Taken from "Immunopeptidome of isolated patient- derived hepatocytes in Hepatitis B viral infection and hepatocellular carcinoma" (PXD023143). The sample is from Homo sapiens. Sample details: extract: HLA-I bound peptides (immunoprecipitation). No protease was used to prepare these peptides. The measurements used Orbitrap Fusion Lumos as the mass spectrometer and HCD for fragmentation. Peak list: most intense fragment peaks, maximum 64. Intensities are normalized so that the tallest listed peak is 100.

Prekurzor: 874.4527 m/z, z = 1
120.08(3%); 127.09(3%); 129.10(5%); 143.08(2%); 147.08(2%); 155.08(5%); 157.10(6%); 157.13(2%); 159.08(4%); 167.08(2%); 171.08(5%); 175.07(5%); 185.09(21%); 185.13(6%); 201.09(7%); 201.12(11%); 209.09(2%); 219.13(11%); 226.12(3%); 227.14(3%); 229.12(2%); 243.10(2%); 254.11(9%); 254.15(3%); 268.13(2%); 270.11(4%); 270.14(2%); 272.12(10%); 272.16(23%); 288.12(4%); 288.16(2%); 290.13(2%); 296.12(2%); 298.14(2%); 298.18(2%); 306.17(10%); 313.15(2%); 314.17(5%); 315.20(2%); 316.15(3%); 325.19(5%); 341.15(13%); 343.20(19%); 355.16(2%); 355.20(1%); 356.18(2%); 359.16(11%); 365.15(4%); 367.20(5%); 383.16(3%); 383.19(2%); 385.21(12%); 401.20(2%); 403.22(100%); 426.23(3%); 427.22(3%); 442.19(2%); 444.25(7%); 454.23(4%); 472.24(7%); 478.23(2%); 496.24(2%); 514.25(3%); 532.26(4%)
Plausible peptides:
1. SAIAEPSSL (near certain, 99%)
Calculated mass: 873.4444 Da
Precursor mass error: +1.2 ppm
Bonds covered: 6 of 8
Source protein: ADP-ribosylation factor GTPase-activating protein 3 (ARFGAP3, Q9NP61)
Residues whose order the peaks leave open: S1-A2, S8-L9
Fragment annotation: 147.08 = internal SS-CO; 157.10 = internal PS-CO; 157.13 = internal AI-CO; 159.08 = b(2); 167.08 = internal PS-H2O; 175.07 = internal SS; 185.09 = internal PS; 185.13 = internal AI; 201.09 = internal AE; 201.12 = y(2)-H2O; 219.13 = y(2); 254.11 = internal PSS-H2O; 272.12 = internal PSS; 272.16 = b(3); 288.16 = y(3)-H2O; 298.14 = internal AEP; 306.17 = y(3); 314.17 = internal IAE; 315.20 = a(4); 325.19 = b(4)-H2O; 343.20 = b(4); 385.21 = y(4)-H2O; 403.22 = y(4); 444.25 = a(5); 454.23 = b(5)-H2O; 472.24 = b(5); 514.25 = y(5)-H2O; 532.26 = y(5)